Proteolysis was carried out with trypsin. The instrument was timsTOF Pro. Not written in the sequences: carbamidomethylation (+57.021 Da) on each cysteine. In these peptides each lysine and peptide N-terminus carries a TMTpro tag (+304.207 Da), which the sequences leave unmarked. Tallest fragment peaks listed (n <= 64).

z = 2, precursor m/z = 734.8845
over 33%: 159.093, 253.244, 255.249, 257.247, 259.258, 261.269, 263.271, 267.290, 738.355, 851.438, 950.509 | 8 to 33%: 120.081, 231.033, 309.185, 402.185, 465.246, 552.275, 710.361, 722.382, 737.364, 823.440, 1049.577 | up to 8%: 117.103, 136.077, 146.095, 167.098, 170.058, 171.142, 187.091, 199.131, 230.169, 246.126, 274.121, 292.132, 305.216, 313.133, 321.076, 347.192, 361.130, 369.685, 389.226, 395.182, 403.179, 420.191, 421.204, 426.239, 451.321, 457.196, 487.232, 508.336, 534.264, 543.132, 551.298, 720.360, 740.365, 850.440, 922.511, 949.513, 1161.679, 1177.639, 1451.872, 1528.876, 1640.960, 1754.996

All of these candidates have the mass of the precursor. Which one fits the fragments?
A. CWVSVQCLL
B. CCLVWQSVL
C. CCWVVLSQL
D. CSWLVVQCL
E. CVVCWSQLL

Answer D: CSWLVVQCL. The b and y ions that match come to 1 for A, 2 for B, 2 for C, 9 for D and 1 for E.

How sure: very strong, 99%
Peak identities: 851.438 b4 | 950.509 b5 | 738.355 b3 | 159.093 imm(W) | 710.361 a3 | 552.275 b2 | 1049.577 b6 | 465.246 b1 | 823.440 a4 | 922.511 a5 | 292.132 y2 | 487.232 internal-VVQC | 534.264 b2-H2O | 420.191 y3 | 305.216 tag ion | 1177.639 b7 | 274.121 y2-H2O